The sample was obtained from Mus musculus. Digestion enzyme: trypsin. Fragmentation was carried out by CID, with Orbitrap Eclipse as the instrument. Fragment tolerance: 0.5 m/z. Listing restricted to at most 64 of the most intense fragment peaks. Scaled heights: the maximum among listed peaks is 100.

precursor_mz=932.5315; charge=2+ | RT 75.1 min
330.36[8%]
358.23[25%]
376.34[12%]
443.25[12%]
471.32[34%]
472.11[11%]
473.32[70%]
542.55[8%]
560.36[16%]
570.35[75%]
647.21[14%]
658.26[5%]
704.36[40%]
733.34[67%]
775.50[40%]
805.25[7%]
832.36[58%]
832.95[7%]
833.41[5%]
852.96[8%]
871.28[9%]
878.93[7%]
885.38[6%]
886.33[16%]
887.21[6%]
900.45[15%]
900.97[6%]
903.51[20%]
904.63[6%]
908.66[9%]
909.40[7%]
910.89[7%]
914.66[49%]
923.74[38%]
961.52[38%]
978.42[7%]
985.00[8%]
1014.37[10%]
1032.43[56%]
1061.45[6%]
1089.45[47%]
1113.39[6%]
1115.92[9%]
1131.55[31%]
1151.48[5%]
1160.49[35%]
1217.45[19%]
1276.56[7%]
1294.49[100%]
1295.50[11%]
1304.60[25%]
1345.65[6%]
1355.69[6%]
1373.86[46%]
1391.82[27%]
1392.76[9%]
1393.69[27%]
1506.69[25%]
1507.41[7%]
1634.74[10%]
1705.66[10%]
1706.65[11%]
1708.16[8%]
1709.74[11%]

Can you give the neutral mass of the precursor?
In daltons, 1863.048, from (m/z − 1.00728) × 2.

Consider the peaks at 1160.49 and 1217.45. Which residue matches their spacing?
That is a gap of 56.96, so it matches glycine (G) (residue mass 57.02).

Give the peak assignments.
376.34 -> y1 | 473.32 -> y2 | 560.36 -> y3 | 647.21 -> y4 | 704.36 -> y5 | 775.50 -> y6 | 903.51 -> y7 | 1032.43 -> y8 | 1131.55 -> y9 | 1294.49 -> y10 | 1393.69 -> y11 | 1506.69 -> y12 | 471.32 -> b2 | 570.35 -> b3 | 733.34 -> b4 | 832.36 -> b5 | 961.52 -> b6 | 1089.45 -> b7 | 1160.49 -> b8 | 1217.45 -> b9 | 1304.60 -> b10 | 1391.82 -> b11 | 885.38 -> y7-H2O | 886.33 -> y7-NH3 | 1014.37 -> y8-H2O | 1113.39 -> y9-H2O | 330.36 -> a1 | 443.25 -> a2 | 1061.45 -> a7 | 358.23 -> b1 or y1-H2O | 923.74 -> precursor-H2O^2+ | 887.21 -> y7-NH3 isotope | 904.63 -> y7 isotope | 1295.50 -> y10 isotope | 1392.76 -> b11 isotope

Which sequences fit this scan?
[TMT6plex]-QLVYVEQAGSSPK[TMT6plex] [0.99]

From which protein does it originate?
Rho GTPase-activating protein 39 (Arhgap39, P59281), residues 393 to 405.

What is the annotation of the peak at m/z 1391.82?
The m/z 1391.82 peak is b11, meaning the first 11 residues (QLVYVEQAGSS), charge 1+.

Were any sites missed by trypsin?
There are none.